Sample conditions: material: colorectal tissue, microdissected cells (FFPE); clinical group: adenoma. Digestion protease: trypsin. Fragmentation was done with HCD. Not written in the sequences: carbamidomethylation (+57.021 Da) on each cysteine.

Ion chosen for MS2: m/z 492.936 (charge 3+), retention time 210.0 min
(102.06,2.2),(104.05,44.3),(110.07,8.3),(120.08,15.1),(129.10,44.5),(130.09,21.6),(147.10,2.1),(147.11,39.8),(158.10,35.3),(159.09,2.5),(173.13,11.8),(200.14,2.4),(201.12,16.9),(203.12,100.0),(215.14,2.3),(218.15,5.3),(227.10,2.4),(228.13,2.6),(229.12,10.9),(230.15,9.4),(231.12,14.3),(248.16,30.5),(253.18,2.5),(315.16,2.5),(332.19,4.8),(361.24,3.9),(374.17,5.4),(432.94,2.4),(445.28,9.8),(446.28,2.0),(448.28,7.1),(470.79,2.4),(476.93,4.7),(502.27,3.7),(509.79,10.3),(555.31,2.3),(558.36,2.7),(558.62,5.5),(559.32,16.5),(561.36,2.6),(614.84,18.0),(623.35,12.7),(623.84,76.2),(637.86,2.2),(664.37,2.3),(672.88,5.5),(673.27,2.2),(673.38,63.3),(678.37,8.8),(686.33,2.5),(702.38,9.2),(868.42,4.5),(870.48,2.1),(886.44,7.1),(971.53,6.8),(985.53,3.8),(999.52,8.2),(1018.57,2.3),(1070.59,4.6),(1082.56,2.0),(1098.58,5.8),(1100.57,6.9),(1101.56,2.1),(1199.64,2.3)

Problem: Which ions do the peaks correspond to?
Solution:
* 147.11 = y1
* 248.16 = y2
* 361.24 = y3
* 448.28 = y4
* 561.36 = y5
* 1018.57 = y8
* 509.79 = y8++
* 559.32 = y9++
* 623.84 = y10++
* 673.38 = y11++
* 231.12 = b2
* 129.10 = y1-H2O
* 130.09 = y1-NH3
* 230.15 = y2-H2O
* 614.84 = y10-H2O++
* 664.37 = y11-H2O++
* 203.12 = a2
* 173.13 = int. IS-CO
* 201.12 = int. IS
* 215.14 = int. LT
* 229.12 = int. VQ[Deamidated]
* 104.05 = imm(M)
* 159.09 = imm(W)

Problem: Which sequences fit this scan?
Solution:
1. MVQ[Deamidated]VWRDISLTK	confident

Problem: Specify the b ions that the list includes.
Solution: b2.

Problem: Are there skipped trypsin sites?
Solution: Total missed: 1 (after R6).